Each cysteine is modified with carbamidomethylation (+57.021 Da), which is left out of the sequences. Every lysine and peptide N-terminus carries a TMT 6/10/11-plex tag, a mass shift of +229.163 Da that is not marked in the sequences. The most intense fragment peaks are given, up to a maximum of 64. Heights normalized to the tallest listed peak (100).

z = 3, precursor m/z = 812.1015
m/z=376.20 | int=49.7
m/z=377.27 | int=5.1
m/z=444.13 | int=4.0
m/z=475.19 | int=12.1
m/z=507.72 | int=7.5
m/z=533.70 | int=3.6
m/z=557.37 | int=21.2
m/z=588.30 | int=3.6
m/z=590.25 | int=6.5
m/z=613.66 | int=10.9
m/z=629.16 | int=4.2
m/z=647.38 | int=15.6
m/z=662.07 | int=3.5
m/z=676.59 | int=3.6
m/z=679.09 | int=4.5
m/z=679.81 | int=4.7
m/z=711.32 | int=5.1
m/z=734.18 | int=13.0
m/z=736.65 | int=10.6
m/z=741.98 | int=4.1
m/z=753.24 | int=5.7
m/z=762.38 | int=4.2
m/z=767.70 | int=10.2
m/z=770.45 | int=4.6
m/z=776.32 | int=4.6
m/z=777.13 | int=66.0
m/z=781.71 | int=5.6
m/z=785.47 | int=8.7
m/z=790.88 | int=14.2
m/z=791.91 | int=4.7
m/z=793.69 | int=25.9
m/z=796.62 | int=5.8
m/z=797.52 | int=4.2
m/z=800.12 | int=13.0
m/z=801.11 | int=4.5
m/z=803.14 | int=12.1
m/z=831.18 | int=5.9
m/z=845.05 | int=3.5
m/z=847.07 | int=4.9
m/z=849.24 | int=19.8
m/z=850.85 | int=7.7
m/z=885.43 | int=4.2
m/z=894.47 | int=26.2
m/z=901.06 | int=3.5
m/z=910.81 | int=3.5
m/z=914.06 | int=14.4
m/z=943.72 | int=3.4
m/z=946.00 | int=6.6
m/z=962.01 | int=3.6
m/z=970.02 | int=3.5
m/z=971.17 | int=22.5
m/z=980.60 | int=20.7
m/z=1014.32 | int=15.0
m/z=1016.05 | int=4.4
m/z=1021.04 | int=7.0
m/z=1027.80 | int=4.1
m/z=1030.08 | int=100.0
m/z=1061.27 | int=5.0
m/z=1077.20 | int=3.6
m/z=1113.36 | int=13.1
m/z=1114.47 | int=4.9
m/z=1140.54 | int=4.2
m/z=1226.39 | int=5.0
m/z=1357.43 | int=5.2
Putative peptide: DVIANSNAVLMDLDSGDVK
Match probability: 99%
PTMs: only the fixed ones | Precursor error: -0.0 ppm | Intensity explained: 63% | Bond coverage: 14 of 18 | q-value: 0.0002 | Neutral mass: 2433.283 Da | Residues whose order the peaks leave open: D1-V2, I3-N5, N7-A8
Assignments: 376.20 is y1, 377.27 is y1 isotope, 444.13 is b2, 475.19 is y2, 557.37 is b9^2+ or b3, 590.25 is y3, 613.66 is b10^2+, 629.16 is y4-H2O, 647.38 is y4, 734.18 is y5, 736.65 is b12^2+, 793.69 is b13^2+, 803.14 is y13^2+, 847.07 is y14^2+, 849.24 is y6, 850.85 is b14^2+, 894.47 is b15^2+, 914.06 is b16-H2O^2+, 971.17 is b17-H2O^2+, 980.60 is b17^2+, 1014.32 is b8, 1030.08 is b18^2+, 1113.36 is b9, 1114.47 is b9 isotope, 1226.39 is b10, 1357.43 is b11

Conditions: Source organism: Mus musculus. Enzyme used for proteolysis: trypsin. Fragmentation: CID. MS2 resolution: low (0.5 m/z tolerance).